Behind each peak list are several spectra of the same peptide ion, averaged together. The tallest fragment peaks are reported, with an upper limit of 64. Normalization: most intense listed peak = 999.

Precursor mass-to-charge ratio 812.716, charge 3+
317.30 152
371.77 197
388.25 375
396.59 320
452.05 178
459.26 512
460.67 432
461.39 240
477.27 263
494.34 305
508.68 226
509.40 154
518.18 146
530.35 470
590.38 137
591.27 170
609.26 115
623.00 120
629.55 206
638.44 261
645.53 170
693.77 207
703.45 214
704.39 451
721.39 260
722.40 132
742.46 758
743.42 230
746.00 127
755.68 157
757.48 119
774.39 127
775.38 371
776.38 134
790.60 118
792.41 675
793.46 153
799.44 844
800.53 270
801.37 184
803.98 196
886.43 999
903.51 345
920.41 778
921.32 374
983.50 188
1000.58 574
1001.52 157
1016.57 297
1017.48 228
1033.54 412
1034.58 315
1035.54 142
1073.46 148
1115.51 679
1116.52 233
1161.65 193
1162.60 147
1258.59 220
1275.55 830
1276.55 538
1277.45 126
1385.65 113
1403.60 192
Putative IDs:
- QDLHNLAQLQC(cam)N(deam)NSGPDAAAAAR (0.55)
- QDLHNLAQLQC(cam)NN(deam)SGPDAAAAAR (0.40)
Source protein: Sensor histidine kinase GlrK (glrK, P52101)
Residues: 116-138
Species: Escherichia coli
Annotation (top candidate): y3 317.30; y4 388.25; y5 459.26; y6 530.35; y8 742.46; y8^2 371.77; y9 799.44; y10 886.43; y11 1000.58; y12 1115.51; y13 1275.55; y13^2 638.44; y14 1403.60; b4 494.34; b6 721.39; b7 792.41; b7^2 396.59; b8 920.41; b8^2 460.67; b9 1033.54; b10 1161.65; y11-NH3 983.50; b4-NH3 477.27; b5-NH3 591.27; b6-H2O 703.45; b6-NH3 704.39; b7-H2O 774.39; b9-NH3 or b19-NH3^2 1016.57; b6 iso1 722.40; y8 iso1 743.42; b7 iso1 793.46; y9 iso1 800.53; b8 iso1 921.32; y11 iso1 1001.52; b9 iso1 1034.58; y12 iso1 1116.52; b10 iso1 1162.60; y13 iso1 1276.55

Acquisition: Derived from Escherichia coli. MS2 fragmentation method: HCD. Fragment m/z values are accurate only to about 0.5.